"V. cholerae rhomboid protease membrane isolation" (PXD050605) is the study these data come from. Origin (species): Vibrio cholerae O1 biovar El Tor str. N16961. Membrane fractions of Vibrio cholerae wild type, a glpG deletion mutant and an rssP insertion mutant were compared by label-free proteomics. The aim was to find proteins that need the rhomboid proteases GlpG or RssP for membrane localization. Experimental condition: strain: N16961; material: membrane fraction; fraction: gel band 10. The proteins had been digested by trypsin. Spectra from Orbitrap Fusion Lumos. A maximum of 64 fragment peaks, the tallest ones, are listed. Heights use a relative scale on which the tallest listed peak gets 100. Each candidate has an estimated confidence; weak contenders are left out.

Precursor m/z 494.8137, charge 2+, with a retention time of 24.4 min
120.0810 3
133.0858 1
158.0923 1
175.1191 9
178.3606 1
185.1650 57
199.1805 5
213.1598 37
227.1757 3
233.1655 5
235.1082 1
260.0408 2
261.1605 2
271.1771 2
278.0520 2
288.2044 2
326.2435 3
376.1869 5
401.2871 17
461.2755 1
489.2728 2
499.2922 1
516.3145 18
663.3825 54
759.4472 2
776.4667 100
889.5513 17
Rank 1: VLLFDLLR
Match confidence: 99%
Mods: none
Monoisotopic mass: 987.6117 Da
Explained intensity: 98%
Taxon: Vibrio cholerae
Residues the ladder does not order: none
What each peak is: 175.1191 y1; 288.2044 y2; 401.2871 y3; 516.3145 y4; 663.3825 y5; 776.4667 y6; 889.5513 y7; 213.1598 b2; 326.2435 b3; 158.0923 y1-17; 271.1771 y2-17; 499.2922 y4-17; 759.4472 y6-17; 185.1650 a2; 199.1805 int(LL-28); 227.1757 int(LL); 233.1655 int(LF-28); 261.1605 int(LF); 376.1869 int(LFD); 489.2728 int(LLFD); 120.0810 Imm-F